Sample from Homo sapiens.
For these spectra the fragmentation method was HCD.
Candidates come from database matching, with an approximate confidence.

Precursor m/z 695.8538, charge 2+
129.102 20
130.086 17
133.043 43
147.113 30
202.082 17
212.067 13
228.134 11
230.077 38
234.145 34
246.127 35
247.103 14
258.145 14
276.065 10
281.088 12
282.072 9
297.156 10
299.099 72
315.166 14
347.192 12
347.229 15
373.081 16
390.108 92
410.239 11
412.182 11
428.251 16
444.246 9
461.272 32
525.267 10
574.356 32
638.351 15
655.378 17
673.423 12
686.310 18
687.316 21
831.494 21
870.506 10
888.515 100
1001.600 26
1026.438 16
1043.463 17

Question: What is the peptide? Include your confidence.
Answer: NDC(cam)IGGTVLNISK (prob. 99%)

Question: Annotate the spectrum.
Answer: 147.113 -> y(1), 234.145 -> y(2), 347.229 -> y(3), 461.272 -> y(4), 574.356 -> y(5), 673.423 -> y(6), 831.494 -> y(8), 888.515 -> y(9), 1001.600 -> y(10), 230.077 -> b(2), 390.108 -> b(3), 129.102 -> y(1)-18, 130.086 -> y(1)-17, 444.246 -> y(4)-17, 870.506 -> y(9)-18, 212.067 -> b(2)-18, 373.081 -> b(3)-17, 202.082 -> a(2), 228.134 -> internal-LN, 258.145 -> internal-GTV, 276.065 -> internal-DC(cam), 297.156 -> internal-NIS-18, 315.166 -> internal-NIS, 428.251 -> internal-TVLN, 133.043 -> imm. C(cam)

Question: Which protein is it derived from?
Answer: Ribosomal L1 domain-containing protein 1 (RSL1D1, O76021), residues 195 to 207.

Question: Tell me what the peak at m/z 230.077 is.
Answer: The ion b(2) gives the peak at m/z 230.077; it corresponds to the first 2 residues (ND), charge 1+.

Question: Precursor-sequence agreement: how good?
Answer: The calculated m/z comes out at 695.8534, for an error of +0.6 ppm.

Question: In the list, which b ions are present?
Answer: b2 and b3.